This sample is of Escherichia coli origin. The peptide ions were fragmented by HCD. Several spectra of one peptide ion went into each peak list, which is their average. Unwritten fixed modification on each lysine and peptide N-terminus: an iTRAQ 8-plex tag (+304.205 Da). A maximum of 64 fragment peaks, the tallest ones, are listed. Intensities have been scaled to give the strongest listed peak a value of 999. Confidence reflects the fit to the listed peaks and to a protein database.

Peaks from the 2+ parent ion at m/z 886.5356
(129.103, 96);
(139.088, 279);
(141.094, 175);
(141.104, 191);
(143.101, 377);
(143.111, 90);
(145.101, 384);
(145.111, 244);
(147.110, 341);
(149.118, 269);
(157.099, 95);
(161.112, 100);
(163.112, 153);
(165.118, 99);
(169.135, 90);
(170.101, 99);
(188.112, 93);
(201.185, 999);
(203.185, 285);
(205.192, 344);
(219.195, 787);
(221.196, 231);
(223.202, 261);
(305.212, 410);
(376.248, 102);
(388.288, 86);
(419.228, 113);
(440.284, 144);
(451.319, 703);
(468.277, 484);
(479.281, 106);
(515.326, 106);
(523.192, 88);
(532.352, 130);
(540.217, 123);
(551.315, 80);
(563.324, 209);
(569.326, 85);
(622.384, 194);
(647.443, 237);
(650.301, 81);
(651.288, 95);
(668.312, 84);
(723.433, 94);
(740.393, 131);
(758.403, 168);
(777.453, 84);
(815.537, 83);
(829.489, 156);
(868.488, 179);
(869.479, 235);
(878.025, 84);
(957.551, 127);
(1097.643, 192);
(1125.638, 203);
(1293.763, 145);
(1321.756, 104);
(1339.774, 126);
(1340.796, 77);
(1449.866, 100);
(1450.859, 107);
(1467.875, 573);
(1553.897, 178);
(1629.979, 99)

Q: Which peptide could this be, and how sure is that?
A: ARPAEQPAPVK - very strong, 99%

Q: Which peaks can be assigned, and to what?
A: [(305.212, "cleaved tag"), (376.248, "b1"), (451.319, "y1"), (479.281, "b6²⁺"), (515.326, "b2-NH3"), (532.352, "b2"), (563.324, "b8²⁺"), (647.443, "y3"), (815.537, "y5"), (829.489, "b5"), (878.025, "precursor-NH3²⁺"), (957.551, "b6"), (1097.643, "a8"), (1125.638, "b8"), (1293.763, "a10"), (1321.756, "b10")]

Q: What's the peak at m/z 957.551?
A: m/z 957.551 is labelled b6, which refers to the first 6 residues (ARPAEQ), charge 1+.

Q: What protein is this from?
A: Tail-specific protease (prc, P23865), residues 672 to 682.

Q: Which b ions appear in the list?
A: b1, b2, b5, b6, b8 and b10.